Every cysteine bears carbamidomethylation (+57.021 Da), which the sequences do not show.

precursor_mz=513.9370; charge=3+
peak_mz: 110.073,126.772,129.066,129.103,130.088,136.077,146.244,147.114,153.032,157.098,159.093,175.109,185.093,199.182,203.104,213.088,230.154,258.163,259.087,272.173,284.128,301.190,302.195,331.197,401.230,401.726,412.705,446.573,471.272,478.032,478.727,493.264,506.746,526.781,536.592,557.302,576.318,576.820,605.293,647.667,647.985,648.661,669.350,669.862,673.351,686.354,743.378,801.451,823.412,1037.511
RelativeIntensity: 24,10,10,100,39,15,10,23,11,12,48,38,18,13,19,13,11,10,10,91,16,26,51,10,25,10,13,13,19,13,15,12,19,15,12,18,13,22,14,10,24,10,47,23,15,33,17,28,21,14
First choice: TTWVTKHAAENPGK [0.99]
Modifications: none
Theoretical neutral mass: 1538.7841 Da
Mass error: +3.3 ppm
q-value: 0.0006
Protein: Heterogeneous nuclear ribonucleoprotein U (HNRNPU, Q00839)
Location: 511-524
Organism: Homo sapiens
Observed mass: 1538.789 Da
Peaks accounted for:
y1 +K	147.114
y3 +PG	301.190
y7	686.354
y8 +H	823.412
y10^2+ +TK	526.781
y11^2+ +V	576.318
y12^2+ +W	669.350
y12^3+	446.573
b2 +TT	203.104
y1-H2O	129.103
y1-NH3	130.088
b2-H2O	185.093
a2	175.109
imm. H	110.073
imm. W	159.093

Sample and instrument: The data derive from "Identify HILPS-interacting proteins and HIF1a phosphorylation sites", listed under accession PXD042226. Organism(s): Homo sapiens. Conditions of this sample: material: RNA pull-down eluate; treatment: bait: biotinylated sense HILPS RNA. The protease used was trypsin. Instrument: Q Exactive (fragmentation by HCD).